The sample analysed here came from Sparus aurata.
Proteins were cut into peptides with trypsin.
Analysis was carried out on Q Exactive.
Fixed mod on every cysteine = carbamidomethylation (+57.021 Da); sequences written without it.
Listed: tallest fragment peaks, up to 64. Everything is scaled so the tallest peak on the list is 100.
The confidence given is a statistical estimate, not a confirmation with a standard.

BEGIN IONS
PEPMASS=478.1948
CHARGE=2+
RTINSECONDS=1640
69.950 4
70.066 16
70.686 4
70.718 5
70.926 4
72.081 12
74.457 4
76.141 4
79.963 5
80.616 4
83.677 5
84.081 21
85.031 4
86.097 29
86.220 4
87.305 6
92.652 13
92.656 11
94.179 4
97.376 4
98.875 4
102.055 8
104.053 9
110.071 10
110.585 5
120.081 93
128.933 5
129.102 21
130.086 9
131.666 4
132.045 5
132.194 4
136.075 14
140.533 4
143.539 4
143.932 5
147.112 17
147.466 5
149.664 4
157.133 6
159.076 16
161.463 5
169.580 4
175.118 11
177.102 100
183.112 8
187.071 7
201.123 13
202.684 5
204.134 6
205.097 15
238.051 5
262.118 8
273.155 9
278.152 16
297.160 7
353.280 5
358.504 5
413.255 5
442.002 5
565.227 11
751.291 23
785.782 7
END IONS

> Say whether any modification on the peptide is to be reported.
No reportable modification.

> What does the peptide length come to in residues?
Peptide length = 9 residues.

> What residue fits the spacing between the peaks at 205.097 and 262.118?
The difference is 57.021, which corresponds to glycine (G), residue mass 57.021.

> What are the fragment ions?
147.11 is y1 +K, 278.15 is y2 +M, 565.23 is y5 +GDD, 751.29 is y7 +GE, 205.10 is b2 +GF, 262.12 is b3 +G, 129.10 is y1-H2O, 130.09 is y1-NH3, 177.10 is a2, 159.08 is int. GE-CO, 187.07 is int. GE, 84.08 is immonium K-NH3, 102.06 is immonium E, 104.05 is immonium M, 120.08 is immonium F

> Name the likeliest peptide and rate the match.
GFGEGDDMK - 99%